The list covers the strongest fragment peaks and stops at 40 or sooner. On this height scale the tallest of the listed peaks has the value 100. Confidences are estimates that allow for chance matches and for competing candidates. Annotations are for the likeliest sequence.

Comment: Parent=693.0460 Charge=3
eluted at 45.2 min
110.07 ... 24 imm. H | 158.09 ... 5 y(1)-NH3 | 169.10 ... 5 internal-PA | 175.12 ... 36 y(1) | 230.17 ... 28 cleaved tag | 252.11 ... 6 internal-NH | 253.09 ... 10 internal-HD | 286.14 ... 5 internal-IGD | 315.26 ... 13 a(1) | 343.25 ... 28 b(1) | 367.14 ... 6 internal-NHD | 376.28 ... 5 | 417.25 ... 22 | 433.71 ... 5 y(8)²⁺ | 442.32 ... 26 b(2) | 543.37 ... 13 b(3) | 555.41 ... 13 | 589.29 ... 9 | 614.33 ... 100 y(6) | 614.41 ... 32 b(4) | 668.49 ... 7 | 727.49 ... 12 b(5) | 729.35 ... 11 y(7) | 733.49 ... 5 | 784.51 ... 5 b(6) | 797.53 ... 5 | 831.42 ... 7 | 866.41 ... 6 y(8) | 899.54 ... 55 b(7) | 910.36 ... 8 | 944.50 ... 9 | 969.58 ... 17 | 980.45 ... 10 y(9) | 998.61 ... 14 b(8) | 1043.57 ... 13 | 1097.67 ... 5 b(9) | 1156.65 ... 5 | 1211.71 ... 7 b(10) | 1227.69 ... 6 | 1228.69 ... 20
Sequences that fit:
  (+229.16)-LVTAIGDVVNHDPAVGDR - 99%
Molecular formula: C87[13C]4H150N25[15N]O29
Calculated monoisotopic mass: 2076.1167 Da
Mass error: -0.2 ppm
Explained intensity: 76%
Bond coverage: 13 of 17
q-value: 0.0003
Species: Homo sapiens
Neutral mass: 2076.116 Da
Order not shown by the fragments: P13-D17

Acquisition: The sample originates from Homo sapiens. The digesting enzyme was trypsin. Acquisition: HCD on Q Exactive.